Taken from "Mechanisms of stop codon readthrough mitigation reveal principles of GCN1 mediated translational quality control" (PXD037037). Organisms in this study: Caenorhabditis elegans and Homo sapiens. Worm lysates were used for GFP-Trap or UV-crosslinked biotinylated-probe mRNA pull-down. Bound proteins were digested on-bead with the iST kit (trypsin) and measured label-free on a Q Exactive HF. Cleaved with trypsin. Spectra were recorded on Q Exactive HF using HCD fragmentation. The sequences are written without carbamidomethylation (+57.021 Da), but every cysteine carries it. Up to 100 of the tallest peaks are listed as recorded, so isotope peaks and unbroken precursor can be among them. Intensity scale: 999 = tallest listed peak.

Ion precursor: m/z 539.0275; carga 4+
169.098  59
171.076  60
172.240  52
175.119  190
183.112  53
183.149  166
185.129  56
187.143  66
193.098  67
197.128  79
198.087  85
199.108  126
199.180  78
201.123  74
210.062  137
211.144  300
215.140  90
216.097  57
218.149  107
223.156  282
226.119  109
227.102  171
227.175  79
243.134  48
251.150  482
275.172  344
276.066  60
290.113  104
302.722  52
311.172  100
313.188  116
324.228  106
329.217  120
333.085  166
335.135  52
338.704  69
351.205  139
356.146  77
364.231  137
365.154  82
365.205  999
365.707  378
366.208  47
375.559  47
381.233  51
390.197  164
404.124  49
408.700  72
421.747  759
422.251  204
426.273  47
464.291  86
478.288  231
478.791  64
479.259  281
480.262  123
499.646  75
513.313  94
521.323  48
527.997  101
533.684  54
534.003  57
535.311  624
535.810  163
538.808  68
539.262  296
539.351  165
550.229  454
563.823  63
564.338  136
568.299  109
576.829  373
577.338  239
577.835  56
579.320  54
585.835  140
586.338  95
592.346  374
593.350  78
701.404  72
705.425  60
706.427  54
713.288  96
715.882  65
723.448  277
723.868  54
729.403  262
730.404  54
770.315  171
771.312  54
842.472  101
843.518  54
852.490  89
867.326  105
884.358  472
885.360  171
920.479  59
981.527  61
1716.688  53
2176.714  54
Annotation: 218.149: y2; 275.172: y3; 390.197: y4; 550.229: y5; 713.288: y6; 770.315: y7; 884.358: y8; 251.150: b2; 364.231: b3; 479.259: b4; 592.346: b5; 729.403: b6; 365.205: b6^2+; 421.747: b7^2+; 478.288: b8^2+; 535.311: b9^2+; 585.835: b10^2+; 201.123: y2-NH3; 867.326: y8-NH3; 576.829: b10-H2O^2+; 223.156: a2; 701.404: a6; 198.087: internal NT-H2O; 199.180: internal LI-CO; 216.097: internal NT; 227.175: internal LI; 276.066: internal CD; 333.085: internal CDG; 335.135: internal NGY; 404.124: internal CDGA; 365.707: b6^2+ iso1; 366.208: b6^2+ iso2; 422.251: b7^2+ iso1; 478.791: b8^2+ iso1; 480.262: b4 iso1; 535.810: b9^2+ iso1; 586.338: b10^2+ iso1; 593.350: b5 iso1; 730.404: b6 iso1; 771.312: y7 iso1; 885.360: y8 iso1
Likeliest peptide: HLIDLHIINTVNGYCDGAK
Confidence: 0.99
Theoretical neutral mass: 2152.0735 Da
Error: +3.4 ppm
Share of listed intensity explained: 61%
Backbone bonds with an ion: 16 of 18
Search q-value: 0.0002
Protein match: Putative phospholipase B-like 1 (Y37D8A.2, Q9XWV2)
Protein positions: 97-115
Species: Caenorhabditis elegans
Measured neutral mass: 2152.081 Da
Order not shown by the fragments: H1-L2, A18-K19